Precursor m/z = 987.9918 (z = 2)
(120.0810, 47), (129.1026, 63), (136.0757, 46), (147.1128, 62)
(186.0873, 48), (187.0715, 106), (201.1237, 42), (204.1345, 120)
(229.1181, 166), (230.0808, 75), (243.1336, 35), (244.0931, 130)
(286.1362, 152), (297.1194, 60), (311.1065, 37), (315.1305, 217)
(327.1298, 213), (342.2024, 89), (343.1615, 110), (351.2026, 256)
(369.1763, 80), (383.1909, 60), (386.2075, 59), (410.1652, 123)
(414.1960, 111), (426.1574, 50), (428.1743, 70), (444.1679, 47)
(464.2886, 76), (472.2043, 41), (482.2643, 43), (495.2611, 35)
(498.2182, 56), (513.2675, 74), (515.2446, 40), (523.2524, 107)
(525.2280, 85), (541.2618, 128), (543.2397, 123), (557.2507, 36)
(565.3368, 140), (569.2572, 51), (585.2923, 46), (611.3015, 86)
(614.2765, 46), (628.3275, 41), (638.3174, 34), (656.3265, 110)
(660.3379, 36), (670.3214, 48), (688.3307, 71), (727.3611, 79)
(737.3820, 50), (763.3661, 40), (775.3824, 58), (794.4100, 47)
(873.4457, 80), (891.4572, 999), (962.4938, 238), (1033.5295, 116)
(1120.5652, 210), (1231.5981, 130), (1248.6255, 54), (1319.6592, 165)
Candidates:
* AGGEVELAQSAAPGGDTIFGK: 99%
Modified residues: none | Chemical formula: C85H135N23O31 | Monoisotopic mass: 1973.9694 Da | Bonds covered: 17 of 20 | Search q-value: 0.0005 | Measured neutral mass: 1973.969 Da | Termini: one end was not made by the enzyme | Stretches of unproven order: A1-G3, G15-D16
Peak labels: imm F = 120.08; y1-H2O = 129.10; y1 = 147.11; b3 = 186.09; internal GE = 187.07; internal EV-CO = 201.12; y2 = 204.13; internal EV = 229.12; internal EL = 243.13; internal GGE = 244.09; b4-H2O = 297.12; b4 = 315.13; internal PGGD = 327.13; internal VEL = 342.20; internal GGEV = 343.16; y3 = 351.20; b5 = 414.20; internal PGGDT = 428.17; y4 = 464.29; a6 = 515.24; b6-H2O = 525.23; internal PGGDTI = 541.26; b6 = 543.24; y5 = 565.34; a7 = 628.33; b7-H2O = 638.32; b7 = 656.33; y14 2+ = 660.34; b8 = 727.36; y7 = 737.38; y8 = 794.41; y9-H2O = 873.45; y9 = 891.46; y10 = 962.49; y11 = 1033.53; y12 = 1120.57; y13-NH3 = 1231.60; y13 = 1248.63; y14 = 1319.66

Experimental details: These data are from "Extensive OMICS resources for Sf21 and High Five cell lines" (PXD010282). The study's record names Spodoptera frugiperda and Trichoplusia ni. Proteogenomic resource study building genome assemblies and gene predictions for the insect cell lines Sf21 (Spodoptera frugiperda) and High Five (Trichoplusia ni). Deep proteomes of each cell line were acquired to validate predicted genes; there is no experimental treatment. Sample conditions: strain: Sf21; material: cells; extract: tryptic peptides, high pH reversed-phase prefractionated; method: MaxQuant Andromeda peak list, HCD FTMS. Digestion of the proteins employed trypsin. Fragment peaks have been charge-reduced to 1+ wherever their charge could be determined.